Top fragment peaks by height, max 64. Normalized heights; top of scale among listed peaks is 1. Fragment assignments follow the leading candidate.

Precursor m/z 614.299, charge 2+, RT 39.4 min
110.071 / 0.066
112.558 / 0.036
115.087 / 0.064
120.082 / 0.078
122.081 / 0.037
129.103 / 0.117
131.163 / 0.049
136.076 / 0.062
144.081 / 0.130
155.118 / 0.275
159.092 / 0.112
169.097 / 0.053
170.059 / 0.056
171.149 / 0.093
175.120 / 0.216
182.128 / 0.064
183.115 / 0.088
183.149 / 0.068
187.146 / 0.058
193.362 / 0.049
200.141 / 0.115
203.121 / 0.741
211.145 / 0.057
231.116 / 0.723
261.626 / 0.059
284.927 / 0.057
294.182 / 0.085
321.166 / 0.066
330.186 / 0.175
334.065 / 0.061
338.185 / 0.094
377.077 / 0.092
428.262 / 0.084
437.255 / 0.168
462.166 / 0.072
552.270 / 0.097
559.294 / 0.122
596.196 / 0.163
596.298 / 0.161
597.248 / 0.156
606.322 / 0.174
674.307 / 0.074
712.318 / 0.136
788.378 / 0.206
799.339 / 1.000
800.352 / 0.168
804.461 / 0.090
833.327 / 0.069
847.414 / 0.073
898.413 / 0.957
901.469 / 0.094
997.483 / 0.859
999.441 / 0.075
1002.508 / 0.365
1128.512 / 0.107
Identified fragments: 175.120 y1, 338.185 y2, 437.255 y3, 552.270 y4, 712.318 y5, 799.339 y6, 898.413 y7, 997.483 y8, 1128.512 y9, 231.116 b2, 330.186 b3, 203.121 a2, 462.166 internal VSC[+57.0215]D, 136.076 imm Y
Likeliest peptide: VMVVSC[+57.0215]DVYR
Conf.: near certain
Alternative assignments: none found
Modifications: carbamidomethylation on C6
Calculated monoisotopic mass: 1226.5788 Da
Cleavages seen: 9 of 9
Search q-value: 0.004
Order not shown by the fragments: none

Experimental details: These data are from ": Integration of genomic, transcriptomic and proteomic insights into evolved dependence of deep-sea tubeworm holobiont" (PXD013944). Recorded for this sample: organism: Paraescarpia echinospica with endosymbiont; material: trophosome; setting: deep-sea cold seep. Protease: trypsin. Instrument for these spectra: LTQ Orbitrap.